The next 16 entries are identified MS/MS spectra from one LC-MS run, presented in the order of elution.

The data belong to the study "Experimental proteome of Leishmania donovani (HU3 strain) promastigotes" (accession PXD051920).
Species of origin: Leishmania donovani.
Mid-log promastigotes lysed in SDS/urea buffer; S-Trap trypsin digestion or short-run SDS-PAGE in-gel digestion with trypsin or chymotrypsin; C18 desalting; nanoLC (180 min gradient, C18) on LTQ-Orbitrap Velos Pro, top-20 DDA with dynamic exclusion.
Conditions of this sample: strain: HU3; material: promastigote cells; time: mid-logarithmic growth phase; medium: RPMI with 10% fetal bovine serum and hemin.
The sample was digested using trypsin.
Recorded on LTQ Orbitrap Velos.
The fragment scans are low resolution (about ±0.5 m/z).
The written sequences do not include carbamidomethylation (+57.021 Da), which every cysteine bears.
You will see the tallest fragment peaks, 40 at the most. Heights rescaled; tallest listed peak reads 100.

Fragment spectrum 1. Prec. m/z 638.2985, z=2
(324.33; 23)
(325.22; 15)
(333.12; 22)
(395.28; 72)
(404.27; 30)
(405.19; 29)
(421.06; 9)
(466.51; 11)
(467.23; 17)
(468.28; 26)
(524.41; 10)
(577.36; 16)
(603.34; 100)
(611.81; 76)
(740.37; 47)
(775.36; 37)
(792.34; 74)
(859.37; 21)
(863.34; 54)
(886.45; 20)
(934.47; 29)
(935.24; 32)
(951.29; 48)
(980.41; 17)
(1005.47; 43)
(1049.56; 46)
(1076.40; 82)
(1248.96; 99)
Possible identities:
#1 QAAAAAGSEEGADK (confidence 99%)
Marked peaks: {"324.33": "b4-H2O", "333.12": "y3", "395.28": "b5-H2O", "467.23": "b6-NH3", "524.41": "b7-NH3", "792.34": "y8", "863.34": "y9", "886.45": "b10", "934.47": "y10", "1005.47": "y11", "1076.40": "y12"}

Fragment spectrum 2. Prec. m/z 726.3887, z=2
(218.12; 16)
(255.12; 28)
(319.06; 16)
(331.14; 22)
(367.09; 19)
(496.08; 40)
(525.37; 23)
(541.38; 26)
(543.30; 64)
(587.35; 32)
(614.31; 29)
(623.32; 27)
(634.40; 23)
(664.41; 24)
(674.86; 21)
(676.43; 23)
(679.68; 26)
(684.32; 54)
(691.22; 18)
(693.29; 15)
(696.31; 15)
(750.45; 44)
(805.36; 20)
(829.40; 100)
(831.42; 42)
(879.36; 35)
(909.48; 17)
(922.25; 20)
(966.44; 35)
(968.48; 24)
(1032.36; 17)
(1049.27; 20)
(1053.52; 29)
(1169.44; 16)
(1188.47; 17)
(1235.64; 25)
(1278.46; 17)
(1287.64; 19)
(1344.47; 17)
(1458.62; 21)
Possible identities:
#1 IGEVSHTNAPTVAR (confidence 90%)
Marked peaks: {"525.37": "y5-H2O", "543.30": "y5", "614.31": "y6", "623.32": "b6", "696.31": "a7", "829.40": "y8", "909.48": "b9", "966.44": "y9", "1053.52": "y10"}

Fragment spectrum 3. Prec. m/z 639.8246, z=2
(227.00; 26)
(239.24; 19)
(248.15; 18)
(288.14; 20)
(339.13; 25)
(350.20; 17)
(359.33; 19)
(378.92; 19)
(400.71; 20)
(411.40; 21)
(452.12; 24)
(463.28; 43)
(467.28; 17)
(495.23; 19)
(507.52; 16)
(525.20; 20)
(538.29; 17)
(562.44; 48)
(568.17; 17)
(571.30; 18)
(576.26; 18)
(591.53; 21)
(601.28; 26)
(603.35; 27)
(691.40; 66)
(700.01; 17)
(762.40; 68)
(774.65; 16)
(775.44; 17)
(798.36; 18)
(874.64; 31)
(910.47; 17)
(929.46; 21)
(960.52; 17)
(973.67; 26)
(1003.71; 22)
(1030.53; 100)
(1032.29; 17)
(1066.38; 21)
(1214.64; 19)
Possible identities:
#1 FTGPNAEVNTTK (confidence 99%)
Marked peaks: {"248.15": "y2", "288.14": "b3-H2O", "463.28": "y4", "562.44": "y5", "571.30": "b6-NH3", "691.40": "y6", "762.40": "y7", "798.36": "b8-H2O", "973.67": "y9", "1030.53": "y10"}

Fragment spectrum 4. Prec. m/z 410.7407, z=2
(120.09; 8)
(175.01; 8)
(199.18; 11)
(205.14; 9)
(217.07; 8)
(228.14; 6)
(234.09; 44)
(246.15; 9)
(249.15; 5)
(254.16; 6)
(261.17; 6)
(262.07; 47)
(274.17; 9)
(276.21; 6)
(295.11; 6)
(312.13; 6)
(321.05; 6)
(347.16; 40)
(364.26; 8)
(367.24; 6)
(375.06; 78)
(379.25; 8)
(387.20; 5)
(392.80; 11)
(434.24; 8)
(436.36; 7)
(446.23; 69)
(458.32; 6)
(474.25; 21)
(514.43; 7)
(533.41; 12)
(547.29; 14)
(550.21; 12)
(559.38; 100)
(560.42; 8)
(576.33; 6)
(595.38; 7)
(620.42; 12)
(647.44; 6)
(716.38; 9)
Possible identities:
#1 NFLVATR (confidence 99%)
Marked peaks: {"120.09": "immonium F", "175.01": "y1", "234.09": "a2", "262.07": "b2", "276.21": "y2", "347.16": "y3 or a3", "375.06": "b3", "446.23": "y4", "474.25": "b4", "559.38": "y5", "560.42": "y5 isotope"}

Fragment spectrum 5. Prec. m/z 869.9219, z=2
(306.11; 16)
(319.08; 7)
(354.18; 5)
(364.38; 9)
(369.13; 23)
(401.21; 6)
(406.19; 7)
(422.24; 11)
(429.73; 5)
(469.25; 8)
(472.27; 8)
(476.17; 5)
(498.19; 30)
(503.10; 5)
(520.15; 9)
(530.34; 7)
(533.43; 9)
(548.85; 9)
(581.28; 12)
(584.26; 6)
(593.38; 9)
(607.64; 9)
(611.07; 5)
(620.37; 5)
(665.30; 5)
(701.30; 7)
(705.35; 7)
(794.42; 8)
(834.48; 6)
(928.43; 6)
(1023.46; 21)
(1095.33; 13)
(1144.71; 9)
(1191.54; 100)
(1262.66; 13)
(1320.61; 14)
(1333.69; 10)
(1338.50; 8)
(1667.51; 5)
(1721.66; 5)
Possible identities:
#1 IYEAAPAGTAEYTPER (confidence 90%)
Marked peaks: {"401.21": "y3", "406.19": "b3", "520.15": "a5", "530.34": "b5-H2O", "665.30": "y5", "794.42": "y6", "928.43": "b10-NH3", "1023.46": "y9", "1191.54": "y11", "1262.66": "y12", "1320.61": "b13-H2O", "1333.69": "y13", "1338.50": "b13"}

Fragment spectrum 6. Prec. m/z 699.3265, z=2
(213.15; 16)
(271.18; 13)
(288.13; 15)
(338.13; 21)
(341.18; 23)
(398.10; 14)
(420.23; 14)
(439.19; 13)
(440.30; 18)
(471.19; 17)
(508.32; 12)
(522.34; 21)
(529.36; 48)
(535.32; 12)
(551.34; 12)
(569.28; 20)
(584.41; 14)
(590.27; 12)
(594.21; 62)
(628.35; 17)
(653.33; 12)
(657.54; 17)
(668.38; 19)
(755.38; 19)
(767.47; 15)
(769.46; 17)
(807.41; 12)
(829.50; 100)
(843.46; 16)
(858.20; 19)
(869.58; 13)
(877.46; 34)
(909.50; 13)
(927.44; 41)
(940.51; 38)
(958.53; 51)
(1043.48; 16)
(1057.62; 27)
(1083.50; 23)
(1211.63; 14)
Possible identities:
#1 GEQGVCNMAIYR (confidence 99%)
Marked peaks: {"338.13": "y2", "471.19": "b5", "522.34": "y4", "653.33": "y5", "767.47": "y6", "927.44": "y7", "1043.48": "b10-NH3", "1083.50": "y9", "1211.63": "y10"}

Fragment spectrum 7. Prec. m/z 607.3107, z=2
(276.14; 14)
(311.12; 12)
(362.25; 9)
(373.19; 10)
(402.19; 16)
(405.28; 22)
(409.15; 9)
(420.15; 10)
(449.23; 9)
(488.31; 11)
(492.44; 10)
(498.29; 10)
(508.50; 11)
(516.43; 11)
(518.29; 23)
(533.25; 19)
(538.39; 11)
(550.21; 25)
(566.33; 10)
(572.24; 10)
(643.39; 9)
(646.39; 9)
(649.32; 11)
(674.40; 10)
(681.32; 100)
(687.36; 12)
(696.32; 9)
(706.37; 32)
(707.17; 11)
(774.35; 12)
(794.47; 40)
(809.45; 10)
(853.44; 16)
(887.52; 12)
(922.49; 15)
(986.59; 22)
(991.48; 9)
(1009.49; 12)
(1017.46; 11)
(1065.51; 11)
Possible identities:
#1 FGSQIYLEEK (confidence 99%)
Marked peaks: {"276.14": "y2", "402.19": "b4-H2O", "405.28": "y3", "420.15": "b4", "518.29": "y4", "533.25": "b5", "681.32": "y5", "696.32": "b6", "794.47": "y6", "809.45": "b7", "922.49": "y7", "991.48": "y8-H2O", "1009.49": "y8"}

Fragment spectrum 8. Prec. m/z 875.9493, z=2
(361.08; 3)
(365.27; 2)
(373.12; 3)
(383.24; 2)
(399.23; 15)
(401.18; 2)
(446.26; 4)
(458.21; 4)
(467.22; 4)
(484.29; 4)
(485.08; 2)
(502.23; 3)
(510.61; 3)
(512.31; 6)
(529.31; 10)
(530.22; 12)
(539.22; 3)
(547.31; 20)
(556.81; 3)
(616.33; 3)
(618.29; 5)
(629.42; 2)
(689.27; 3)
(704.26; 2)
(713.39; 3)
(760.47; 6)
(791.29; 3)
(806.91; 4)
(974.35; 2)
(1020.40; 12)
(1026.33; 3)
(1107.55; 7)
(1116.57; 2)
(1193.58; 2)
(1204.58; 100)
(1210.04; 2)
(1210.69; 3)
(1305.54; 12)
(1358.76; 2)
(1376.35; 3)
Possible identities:
#1 LFNATPSPYAASDAVAR (confidence 99%)
Marked peaks: {"399.23": "y4-NH3", "446.26": "b4", "529.31": "b5-H2O", "530.22": "b5-NH3", "547.31": "b5", "616.33": "a6", "618.29": "y6", "689.27": "y7", "713.39": "b7-H2O", "760.47": "y8", "974.35": "b9-NH3", "1020.40": "y10", "1107.55": "y11", "1116.57": "b11-NH3", "1204.58": "y12", "1305.54": "y13", "1358.76": "y14-H2O"}

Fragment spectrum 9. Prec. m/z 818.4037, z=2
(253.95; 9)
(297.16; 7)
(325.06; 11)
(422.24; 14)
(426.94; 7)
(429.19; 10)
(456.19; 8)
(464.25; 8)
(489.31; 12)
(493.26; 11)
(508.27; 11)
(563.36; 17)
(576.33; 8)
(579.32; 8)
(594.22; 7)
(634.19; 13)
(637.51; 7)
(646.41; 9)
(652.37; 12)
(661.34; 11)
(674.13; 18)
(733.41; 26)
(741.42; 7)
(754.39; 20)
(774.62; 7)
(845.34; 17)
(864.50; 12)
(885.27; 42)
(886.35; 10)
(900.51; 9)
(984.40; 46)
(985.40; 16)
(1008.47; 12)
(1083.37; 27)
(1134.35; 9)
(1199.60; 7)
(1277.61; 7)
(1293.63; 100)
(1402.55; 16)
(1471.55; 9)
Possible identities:
#1 VATAPLVVMCDGGMSK (confidence 99%)
Marked peaks: {"325.06": "b4-H2O", "422.24": "y4 or b5-H2O", "576.33": "y6-H2O", "594.22": "y6", "652.37": "b7", "733.41": "b8-H2O or y14++", "754.39": "y7", "864.50": "b9-H2O", "885.27": "y8", "886.35": "y8 isotope", "984.40": "y9", "985.40": "y9 isotope", "1083.37": "y10", "1293.63": "y12", "1402.55": "b14"}

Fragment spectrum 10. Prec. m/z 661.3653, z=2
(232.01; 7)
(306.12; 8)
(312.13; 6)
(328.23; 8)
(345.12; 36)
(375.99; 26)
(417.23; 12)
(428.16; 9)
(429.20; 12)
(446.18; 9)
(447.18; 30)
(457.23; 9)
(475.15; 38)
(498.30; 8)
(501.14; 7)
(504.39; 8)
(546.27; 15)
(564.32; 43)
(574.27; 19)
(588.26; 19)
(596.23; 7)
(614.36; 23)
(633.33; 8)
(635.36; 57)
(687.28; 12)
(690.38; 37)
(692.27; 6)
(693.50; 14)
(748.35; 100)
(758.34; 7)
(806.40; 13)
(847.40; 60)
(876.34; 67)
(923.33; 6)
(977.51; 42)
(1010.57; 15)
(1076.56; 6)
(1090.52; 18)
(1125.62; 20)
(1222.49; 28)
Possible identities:
#1 VPDYVIAFAQAK (confidence 99%)
Marked peaks: {"312.13": "b3", "328.23": "y3-H2O", "417.23": "y4", "447.18": "a4", "457.23": "b4-H2O", "475.15": "b4", "546.27": "a5 or y5-H2O", "564.32": "y5", "574.27": "b5", "635.36": "y6", "687.28": "b6", "748.35": "y7", "758.34": "b7", "847.40": "y8", "1010.57": "y9", "1076.56": "a10", "1125.62": "y10", "1222.49": "y11"}

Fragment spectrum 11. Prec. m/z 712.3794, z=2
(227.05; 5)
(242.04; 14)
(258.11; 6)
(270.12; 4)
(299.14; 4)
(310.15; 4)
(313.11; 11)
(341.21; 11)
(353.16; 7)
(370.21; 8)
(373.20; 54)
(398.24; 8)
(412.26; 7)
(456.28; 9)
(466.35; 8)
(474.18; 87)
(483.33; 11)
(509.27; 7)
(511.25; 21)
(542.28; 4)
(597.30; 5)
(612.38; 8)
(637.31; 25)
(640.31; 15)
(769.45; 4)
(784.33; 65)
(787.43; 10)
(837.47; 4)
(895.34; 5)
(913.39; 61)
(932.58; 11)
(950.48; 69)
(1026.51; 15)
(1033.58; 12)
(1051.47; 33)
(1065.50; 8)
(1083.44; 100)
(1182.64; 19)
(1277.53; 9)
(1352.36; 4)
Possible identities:
#1 AGLVGLEFYTPEK (confidence 99%)
Marked peaks: {"242.04": "b3", "258.11": "y2-H2O", "313.11": "a4", "341.21": "b4", "370.21": "a5", "373.20": "y3", "398.24": "b5", "456.28": "y4-H2O", "474.18": "y4", "483.33": "a6", "511.25": "b6", "542.28": "y9++", "612.38": "a7", "637.31": "y5", "640.31": "b7", "769.45": "b8-H2O", "784.33": "y6", "787.43": "b8", "895.34": "y7-H2O", "913.39": "y7", "932.58": "b9-H2O", "950.48": "b9", "1026.51": "y8", "1033.58": "b10-H2O", "1051.47": "b10", "1065.50": "y9-H2O", "1083.44": "y9", "1182.64": "y10", "1277.53": "b12"}

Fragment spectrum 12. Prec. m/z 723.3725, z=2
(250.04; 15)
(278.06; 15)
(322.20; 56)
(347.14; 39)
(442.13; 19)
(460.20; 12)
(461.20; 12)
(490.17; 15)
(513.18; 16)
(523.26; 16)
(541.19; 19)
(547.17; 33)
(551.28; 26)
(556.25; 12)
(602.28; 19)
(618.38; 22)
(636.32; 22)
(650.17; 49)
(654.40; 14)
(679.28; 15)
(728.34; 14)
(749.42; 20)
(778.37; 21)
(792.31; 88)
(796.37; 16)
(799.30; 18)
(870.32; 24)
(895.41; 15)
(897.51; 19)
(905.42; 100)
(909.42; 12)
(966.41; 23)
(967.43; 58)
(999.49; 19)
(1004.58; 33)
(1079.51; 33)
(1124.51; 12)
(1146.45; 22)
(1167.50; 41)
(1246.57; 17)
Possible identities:
#1 TPNEVLAAVNDFR (confidence 90%)
Marked peaks: {"322.20": "y2", "442.13": "b4", "513.18": "a5", "523.26": "b5-H2O", "541.19": "b5", "551.28": "y4", "636.32": "b6-H2O", "650.17": "y5", "654.40": "b6", "778.37": "b8-H2O", "792.31": "y7", "796.37": "b8", "895.41": "b9", "905.42": "y8", "1004.58": "y9", "1124.51": "b11"}

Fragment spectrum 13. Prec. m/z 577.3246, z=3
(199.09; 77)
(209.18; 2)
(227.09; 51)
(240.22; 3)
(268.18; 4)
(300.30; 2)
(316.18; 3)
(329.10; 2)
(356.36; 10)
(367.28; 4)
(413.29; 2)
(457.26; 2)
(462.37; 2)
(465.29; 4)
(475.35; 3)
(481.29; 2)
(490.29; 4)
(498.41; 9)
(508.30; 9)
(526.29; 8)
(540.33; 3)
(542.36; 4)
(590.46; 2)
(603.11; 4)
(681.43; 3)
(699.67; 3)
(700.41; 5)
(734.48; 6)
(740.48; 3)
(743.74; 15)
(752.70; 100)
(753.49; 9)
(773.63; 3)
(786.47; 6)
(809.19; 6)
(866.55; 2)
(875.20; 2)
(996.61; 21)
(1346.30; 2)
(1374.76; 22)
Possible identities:
#1 LIEGIAHPILSEFYK (confidence 99%)
Marked peaks: {"199.09": "a2", "209.18": "b2-H2O", "227.09": "b2", "356.36": "b3", "413.29": "b4", "457.26": "y3", "498.41": "a5", "508.30": "b5-H2O", "526.29": "b5", "603.11": "y10++", "734.48": "b7", "743.74": "y13-H2O++", "752.70": "y13++", "786.47": "y6", "809.19": "y14++", "996.61": "y8", "1374.76": "y12"}

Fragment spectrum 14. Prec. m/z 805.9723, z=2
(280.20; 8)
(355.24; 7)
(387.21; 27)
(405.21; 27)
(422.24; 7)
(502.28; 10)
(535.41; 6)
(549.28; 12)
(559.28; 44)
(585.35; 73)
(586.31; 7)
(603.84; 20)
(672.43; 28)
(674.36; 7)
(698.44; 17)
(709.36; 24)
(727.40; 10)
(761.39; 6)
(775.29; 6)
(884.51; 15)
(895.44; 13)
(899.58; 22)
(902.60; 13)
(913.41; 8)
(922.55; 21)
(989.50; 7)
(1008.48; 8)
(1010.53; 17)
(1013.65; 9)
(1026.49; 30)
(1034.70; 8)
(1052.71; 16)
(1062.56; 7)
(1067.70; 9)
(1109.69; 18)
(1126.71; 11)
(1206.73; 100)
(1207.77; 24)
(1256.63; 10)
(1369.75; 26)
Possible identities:
#1 QLYPPINILPSLSR (confidence 90%)
Marked peaks: {"387.21": "b3-H2O", "405.21": "b3", "502.28": "b4", "559.28": "y5", "603.84": "y11++", "672.43": "y6", "899.58": "y8", "922.55": "b8-NH3", "1034.70": "b9-H2O", "1052.71": "b9", "1109.69": "y10", "1206.73": "y11", "1207.77": "y11 isotope", "1369.75": "y12"}

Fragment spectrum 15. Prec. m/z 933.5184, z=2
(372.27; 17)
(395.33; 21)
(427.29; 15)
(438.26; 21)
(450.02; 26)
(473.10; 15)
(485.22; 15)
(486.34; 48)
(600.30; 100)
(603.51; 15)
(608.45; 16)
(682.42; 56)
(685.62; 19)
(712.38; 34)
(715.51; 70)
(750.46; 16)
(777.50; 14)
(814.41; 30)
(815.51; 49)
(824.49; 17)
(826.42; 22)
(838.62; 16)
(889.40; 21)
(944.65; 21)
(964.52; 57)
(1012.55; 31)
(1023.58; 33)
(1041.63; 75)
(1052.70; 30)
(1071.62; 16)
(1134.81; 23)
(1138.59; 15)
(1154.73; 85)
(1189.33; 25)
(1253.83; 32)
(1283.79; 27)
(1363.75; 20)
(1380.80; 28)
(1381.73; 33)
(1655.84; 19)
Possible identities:
#1 LPCLEVLNLVDNPITR (confidence 99%)
Marked peaks: {"372.27": "y3-NH3", "486.34": "y4", "600.30": "y5", "712.38": "b6", "715.51": "y6", "814.41": "y7", "1041.63": "y9", "1052.70": "b9", "1154.73": "y10", "1253.83": "y11", "1363.75": "b12-NH3", "1380.80": "b12", "1655.84": "y14"}

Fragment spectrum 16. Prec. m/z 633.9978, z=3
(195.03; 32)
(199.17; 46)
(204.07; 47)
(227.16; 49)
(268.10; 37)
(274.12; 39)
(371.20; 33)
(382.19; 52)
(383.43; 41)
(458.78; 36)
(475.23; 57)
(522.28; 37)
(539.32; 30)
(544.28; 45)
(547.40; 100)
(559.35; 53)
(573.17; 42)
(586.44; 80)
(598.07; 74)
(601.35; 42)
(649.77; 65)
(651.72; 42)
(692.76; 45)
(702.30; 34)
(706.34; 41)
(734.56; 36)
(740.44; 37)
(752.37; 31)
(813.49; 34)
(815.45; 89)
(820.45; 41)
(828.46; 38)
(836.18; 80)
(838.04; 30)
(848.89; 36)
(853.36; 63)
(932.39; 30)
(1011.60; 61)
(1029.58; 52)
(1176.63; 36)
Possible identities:
#1 ILMSNFFAQTEALMVGK (confidence 90%)
Marked peaks: {"199.17": "a2", "204.07": "y2", "227.16": "b2", "547.40": "y5", "559.35": "b5", "598.07": "y11++", "706.34": "b6", "848.89": "b15++", "853.36": "b7"}